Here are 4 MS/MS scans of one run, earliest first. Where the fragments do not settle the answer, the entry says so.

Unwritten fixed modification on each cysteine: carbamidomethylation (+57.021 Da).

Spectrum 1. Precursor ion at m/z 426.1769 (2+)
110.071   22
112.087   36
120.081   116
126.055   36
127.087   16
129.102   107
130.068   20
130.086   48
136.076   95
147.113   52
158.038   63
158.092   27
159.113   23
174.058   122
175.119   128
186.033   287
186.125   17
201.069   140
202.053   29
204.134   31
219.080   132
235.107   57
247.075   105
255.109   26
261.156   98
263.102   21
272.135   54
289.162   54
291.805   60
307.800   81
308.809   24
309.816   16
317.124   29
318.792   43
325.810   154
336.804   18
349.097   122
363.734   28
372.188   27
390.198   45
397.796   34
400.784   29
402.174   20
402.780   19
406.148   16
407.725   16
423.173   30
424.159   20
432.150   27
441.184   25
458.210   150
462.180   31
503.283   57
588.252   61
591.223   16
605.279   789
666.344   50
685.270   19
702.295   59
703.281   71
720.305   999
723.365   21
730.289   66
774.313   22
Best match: unidentified

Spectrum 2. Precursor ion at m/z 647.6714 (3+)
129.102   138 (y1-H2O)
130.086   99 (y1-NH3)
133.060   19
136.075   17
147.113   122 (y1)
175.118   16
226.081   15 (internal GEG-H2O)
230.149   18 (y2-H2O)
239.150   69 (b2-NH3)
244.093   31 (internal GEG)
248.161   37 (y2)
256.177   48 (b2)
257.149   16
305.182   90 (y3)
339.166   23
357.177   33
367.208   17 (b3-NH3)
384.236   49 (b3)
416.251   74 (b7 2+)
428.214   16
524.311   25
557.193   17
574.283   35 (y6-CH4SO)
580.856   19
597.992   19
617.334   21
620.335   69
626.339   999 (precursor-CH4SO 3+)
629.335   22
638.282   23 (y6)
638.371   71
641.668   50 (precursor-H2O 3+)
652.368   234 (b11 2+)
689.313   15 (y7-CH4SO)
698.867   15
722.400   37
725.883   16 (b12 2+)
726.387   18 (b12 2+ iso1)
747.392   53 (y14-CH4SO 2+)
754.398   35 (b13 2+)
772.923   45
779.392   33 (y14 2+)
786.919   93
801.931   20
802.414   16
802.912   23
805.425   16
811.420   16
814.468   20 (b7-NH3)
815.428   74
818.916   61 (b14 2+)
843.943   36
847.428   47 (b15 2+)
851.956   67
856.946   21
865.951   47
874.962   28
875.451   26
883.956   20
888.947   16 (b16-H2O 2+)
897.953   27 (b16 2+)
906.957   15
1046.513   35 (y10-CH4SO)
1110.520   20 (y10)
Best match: VRQPPPRPFLDM[Oxidation]GEGTK
Assignment confidence: 0.99
Source protein: B-cell antigen receptor complex-associated protein alpha chain (CD79A, P11912)

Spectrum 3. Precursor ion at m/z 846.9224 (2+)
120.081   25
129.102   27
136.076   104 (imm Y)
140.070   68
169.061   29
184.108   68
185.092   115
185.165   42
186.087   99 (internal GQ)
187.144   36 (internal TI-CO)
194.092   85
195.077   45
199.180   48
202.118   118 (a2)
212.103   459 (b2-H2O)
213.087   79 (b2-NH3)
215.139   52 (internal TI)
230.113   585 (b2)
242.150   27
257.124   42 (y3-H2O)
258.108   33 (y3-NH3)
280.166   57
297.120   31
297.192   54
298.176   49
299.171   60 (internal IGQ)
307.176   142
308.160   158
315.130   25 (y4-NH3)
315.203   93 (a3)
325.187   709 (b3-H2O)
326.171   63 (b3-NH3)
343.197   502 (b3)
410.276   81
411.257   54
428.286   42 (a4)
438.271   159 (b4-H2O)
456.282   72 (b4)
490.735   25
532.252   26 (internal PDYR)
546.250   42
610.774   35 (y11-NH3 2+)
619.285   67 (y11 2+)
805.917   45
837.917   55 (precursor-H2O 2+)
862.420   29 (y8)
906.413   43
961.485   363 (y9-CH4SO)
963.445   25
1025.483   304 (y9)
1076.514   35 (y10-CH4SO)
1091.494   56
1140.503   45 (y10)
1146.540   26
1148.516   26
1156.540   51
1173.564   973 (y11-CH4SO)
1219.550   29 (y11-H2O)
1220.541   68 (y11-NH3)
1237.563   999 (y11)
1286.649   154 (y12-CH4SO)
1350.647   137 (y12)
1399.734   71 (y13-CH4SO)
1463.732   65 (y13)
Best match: QTIIPDYRNM[Oxidation]IGQGA
Assignment confidence: 0.90

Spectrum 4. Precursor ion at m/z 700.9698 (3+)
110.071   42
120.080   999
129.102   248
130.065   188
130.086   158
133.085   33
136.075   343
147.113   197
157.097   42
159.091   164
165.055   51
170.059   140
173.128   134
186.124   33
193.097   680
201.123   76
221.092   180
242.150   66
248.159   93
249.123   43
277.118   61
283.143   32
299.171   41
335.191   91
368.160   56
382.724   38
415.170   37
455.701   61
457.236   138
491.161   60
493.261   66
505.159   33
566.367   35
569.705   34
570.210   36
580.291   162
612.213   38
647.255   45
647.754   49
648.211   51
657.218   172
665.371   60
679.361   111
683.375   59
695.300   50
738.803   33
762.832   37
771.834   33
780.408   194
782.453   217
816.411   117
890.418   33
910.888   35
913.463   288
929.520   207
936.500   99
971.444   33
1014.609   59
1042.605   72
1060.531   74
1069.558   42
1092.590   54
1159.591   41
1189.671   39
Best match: none found

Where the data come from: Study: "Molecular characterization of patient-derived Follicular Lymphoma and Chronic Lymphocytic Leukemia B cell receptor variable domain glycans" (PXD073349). Biological source: Homo sapiens. Experimental condition: material: B cell receptor immunoglobulin (gel band); isotype: IgM. Cleaved with trypsin. Which instrument? Orbitrap Exploris 480.